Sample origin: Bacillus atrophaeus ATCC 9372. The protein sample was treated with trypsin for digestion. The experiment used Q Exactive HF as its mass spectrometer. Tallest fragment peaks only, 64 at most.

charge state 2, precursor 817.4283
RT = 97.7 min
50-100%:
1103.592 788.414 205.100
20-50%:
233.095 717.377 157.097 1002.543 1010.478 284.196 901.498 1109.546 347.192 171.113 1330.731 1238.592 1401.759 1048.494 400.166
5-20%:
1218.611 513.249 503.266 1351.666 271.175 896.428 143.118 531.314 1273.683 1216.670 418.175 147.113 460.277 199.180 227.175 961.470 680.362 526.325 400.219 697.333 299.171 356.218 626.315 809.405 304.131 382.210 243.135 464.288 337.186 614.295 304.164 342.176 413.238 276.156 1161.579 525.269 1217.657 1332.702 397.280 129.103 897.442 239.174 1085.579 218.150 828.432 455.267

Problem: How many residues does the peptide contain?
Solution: Peptide length = 17 residues.

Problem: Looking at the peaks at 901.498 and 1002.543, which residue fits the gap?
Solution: The two peaks differ by 101.045; this matches threonine (T), residue mass 101.048.

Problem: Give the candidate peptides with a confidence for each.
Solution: TMAGGITTIAGEAIAEK (prob. 0.99)

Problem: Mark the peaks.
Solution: y1 at 147.113, y2 at 276.156, y3 at 347.192, y4 at 460.277, y5 at 531.314, y7 at 717.377, y8 at 788.414, y9 at 901.498, y10 at 1002.543, y11 at 1103.592, y12 at 1216.670, y14 at 1330.731, y15 at 1401.759, b2 at 233.095, b3 at 304.131, b5 at 418.175, y1-H2O at 129.103, y11-H2O at 1085.579, b5-H2O at 400.166, b6-H2O at 513.249, b7-H2O at 614.295, b9-H2O at 828.432, a2 at 205.100, int. GI-CO at 143.118, int. GI at 171.113, int. AGGI at 299.171